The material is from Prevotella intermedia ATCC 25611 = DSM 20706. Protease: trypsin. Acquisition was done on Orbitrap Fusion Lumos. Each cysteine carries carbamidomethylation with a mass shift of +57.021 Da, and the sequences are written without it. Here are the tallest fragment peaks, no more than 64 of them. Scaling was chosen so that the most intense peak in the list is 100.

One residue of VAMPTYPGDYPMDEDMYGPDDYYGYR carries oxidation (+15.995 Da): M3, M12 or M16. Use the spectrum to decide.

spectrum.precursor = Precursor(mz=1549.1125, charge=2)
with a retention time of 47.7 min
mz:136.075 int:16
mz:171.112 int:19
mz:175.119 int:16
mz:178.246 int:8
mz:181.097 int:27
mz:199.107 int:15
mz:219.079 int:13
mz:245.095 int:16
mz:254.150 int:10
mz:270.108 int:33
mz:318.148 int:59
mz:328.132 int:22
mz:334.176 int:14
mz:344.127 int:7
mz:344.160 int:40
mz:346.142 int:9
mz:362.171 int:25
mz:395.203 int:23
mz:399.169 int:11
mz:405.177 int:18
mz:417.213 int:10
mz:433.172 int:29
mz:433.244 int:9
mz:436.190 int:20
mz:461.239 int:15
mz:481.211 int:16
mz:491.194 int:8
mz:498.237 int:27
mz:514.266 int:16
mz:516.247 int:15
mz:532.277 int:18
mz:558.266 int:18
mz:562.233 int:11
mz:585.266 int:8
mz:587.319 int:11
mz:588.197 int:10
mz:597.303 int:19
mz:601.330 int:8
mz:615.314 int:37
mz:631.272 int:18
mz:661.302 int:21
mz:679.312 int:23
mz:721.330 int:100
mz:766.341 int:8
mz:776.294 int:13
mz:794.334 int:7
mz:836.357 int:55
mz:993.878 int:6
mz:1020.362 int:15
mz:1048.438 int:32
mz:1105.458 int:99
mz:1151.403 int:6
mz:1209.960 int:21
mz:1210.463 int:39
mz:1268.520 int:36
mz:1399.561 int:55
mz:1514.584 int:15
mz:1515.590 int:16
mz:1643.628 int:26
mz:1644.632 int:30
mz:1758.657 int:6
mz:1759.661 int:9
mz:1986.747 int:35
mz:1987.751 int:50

When tested against b3+ at 318.148, b6+ at 679.312 and y16+ at 1986.747, the placement at M3 holds and the placement at M12 does not. M3, not M16, is consistent with b3+ at 318.148, y11+ at 1399.561 and y16+ at 1986.747. site: M3 | peptide: VAM(ox)PTYPGDYPMDEDMYGPDDYYGYR.

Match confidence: confident
Fragment ions:
136.075: imm Y
171.112: b2+
175.119: y1+
181.097: internal-PT-H2O
199.107: internal-PT
219.079: internal-AM(ox)
245.095: internal-M(ox)P
254.150: b3-CH4SO+
270.108: internal-PGD
318.148: b3+
328.132: internal-M(ox)PT-H2O
344.127: internal-PMD
344.160: internal-PTY-H2O
346.142: internal-M(ox)PT
362.171: internal-PTY
395.203: y3+
433.172: internal-YPGD
498.237: b5-H2O+
516.247: b5+
558.266: y4+
588.197: internal-PMDED
615.314: b6-CH4SO+
631.272: internal-PTYPGD
661.302: b6-H2O+
679.312: b6+
721.330: y5+
836.357: y6+
993.878: y16++
1048.438: y8+
1105.458: y9+
1209.960: y20++
1210.463: y20++ 13C
1268.520: y10+
1399.561: y11+
1514.584: y12+
1515.590: y12+ 13C
1643.628: y13+
1644.632: y13+ 13C
1758.657: y14+
1759.661: y14+ 13C
1986.747: y16+
1987.751: y16+ 13C